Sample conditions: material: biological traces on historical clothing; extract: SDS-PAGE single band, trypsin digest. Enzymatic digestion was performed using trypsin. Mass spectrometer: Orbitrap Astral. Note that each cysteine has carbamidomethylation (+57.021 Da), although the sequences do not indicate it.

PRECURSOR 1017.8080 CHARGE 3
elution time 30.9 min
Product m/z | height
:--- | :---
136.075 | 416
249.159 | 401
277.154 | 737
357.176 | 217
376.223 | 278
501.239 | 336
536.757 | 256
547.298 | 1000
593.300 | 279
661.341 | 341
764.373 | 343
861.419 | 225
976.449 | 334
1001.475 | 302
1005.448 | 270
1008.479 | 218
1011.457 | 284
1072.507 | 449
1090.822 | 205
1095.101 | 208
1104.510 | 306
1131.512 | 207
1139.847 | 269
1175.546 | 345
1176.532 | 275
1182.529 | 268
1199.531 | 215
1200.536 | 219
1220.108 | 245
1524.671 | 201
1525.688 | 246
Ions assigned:
y5+	547.298
int. YL	277.154
b9+	1072.507
Y immonium	136.075
int. YL-CO	249.159
y11+	1175.546
b13++	764.373
y6+	661.341
b8++	501.239
y9+	976.449
y10+	1104.510
b8+	1001.475
b10++	593.300
b9++	536.757
y8+	861.419
int. LEN	357.176
b20++	1131.512
y14+	1524.671
Best candidate: HFVDPEYLALENVDYAAQDAENPGFAR
Confidence: very likely
PTMs: none | Precursor error: -0.8 ppm | Explained intensity: 68% | Backbone bonds with an ion: 11 of 26 | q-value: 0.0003 | Precursor neutral mass: 3050.402 Da | Order not shown by the fragments: H1-L8, E11-V13, D14-A16, P23-R27